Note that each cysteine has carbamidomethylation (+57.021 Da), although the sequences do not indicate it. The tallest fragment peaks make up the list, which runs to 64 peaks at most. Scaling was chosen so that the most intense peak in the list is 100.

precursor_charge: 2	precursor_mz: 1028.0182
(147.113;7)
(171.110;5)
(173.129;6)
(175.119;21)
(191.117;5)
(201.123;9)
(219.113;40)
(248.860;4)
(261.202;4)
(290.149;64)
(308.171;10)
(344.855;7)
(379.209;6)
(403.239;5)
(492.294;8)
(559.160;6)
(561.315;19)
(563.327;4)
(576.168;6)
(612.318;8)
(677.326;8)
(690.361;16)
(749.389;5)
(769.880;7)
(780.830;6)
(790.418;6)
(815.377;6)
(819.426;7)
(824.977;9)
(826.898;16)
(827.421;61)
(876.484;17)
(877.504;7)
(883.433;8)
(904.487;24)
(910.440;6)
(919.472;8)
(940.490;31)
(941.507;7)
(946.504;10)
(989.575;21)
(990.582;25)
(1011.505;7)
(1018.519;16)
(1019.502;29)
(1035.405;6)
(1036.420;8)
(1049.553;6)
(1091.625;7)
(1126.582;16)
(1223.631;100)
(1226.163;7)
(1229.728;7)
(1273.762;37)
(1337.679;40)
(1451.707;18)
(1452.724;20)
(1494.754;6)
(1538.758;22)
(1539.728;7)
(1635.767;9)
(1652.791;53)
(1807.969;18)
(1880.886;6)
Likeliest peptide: AFAINSNNPWLHECLIR (secure)
PTMs: only the fixed ones; Monoisotopic mass: 2054.0156 Da; Intensity explained: 60%; Bonds covered: 13 of 16; Organism: Homo sapiens; Residues the ladder does not order: A1-F2, C14-I16
Assigned peaks:
mz,ion
175.12,y1
191.12,a2
219.11,b2
290.15,b3
403.24,b4
561.32,y4
612.32,y9++
690.36,y5
769.88,y12++
815.38,b8-NH3
826.90,y13++
827.42,y6
883.43,y14++
910.44,y15-NH3++
940.49,y7
1019.50,precursor-NH3++
1126.58,y8
1223.63,y9
1337.68,y10
1451.71,y11
1538.76,y12
1635.77,y13-NH3
1652.79,y13
1880.89,b16

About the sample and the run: Source species: Homo sapiens. Recorded for this sample: run type: fraction series; strain: MHCC97H; material: cells; health: hepatocellular carcinoma; method: Q Exactive, data-dependent LC-MS/MS; fraction: fraction 16. Fragmentation = HCD.